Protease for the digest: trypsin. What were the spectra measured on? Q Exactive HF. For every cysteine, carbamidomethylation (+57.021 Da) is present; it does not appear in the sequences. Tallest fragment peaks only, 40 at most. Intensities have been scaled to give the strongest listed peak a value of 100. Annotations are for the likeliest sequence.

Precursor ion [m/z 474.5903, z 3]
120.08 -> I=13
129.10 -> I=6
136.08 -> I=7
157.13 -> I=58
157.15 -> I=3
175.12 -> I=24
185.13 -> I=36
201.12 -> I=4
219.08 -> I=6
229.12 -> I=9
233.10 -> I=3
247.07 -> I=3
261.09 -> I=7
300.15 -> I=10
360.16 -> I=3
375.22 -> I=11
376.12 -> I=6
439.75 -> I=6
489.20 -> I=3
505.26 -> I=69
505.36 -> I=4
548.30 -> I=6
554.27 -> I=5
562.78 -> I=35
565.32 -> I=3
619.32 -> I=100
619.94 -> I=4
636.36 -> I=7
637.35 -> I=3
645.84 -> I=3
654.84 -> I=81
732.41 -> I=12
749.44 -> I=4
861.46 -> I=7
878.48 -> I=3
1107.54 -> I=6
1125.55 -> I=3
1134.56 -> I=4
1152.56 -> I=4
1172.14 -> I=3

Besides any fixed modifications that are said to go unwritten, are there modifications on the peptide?
No, there is none to report.

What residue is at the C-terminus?
R, arginine.

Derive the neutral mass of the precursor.
M = (m/z − 1.00728) × 3 = 1420.749 Da.

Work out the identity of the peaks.
y1 = 175.12, y4 = 565.32, y5 = 636.36, y6 = 749.44, y6 2+ = 375.22, y7 = 878.48, y7 2+ = 439.75, y8 2+ = 505.26, y9 2+ = 562.78, y10 2+ = 619.32, y11 2+ = 654.84, b2 = 185.13, y4-NH3 = 548.30, y6-NH3 = 732.41, y7-NH3 = 861.46, y9-NH3 = 1107.54, y11-H2O 2+ = 645.84, a2 = 157.13, int LD-CO = 201.12, int DM-CO = 219.08, int LD = 229.12, int ME-CO = 233.10, int DM = 247.07, int ME = 261.09, int ALD = 300.15, int LDM = 360.16, int DME = 376.12, int LDME = 489.20, immonium Y = 136.08

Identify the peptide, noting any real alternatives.
IALDMEIAAYRR, secure